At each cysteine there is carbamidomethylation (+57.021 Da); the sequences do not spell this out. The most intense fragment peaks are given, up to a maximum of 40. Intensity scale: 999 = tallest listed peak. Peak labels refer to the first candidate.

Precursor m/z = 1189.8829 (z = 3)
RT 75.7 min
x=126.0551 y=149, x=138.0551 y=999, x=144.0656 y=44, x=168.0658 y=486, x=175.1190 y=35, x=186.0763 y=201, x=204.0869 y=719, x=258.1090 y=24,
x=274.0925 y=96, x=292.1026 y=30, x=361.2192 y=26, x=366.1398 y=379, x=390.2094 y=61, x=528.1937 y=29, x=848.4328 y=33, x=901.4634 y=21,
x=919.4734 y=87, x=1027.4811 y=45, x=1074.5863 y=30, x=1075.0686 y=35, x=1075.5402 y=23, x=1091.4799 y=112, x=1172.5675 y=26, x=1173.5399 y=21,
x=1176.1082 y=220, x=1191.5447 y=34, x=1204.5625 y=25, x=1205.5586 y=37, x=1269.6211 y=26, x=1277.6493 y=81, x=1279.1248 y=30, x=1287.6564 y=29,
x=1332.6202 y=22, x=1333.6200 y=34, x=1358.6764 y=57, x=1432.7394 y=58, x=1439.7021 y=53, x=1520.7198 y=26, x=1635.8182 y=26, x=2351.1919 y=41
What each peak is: no assignments
Leading candidate: unidentified

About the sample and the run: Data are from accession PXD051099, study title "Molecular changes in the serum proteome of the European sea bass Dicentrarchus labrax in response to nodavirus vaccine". Organism of origin: Dicentrarchus labrax. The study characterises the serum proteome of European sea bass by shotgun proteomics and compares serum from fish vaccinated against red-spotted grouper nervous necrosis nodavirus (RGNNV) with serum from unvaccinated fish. The sample: material: blood serum. Protease: trypsin. Instrument: Orbitrap Exploris 480.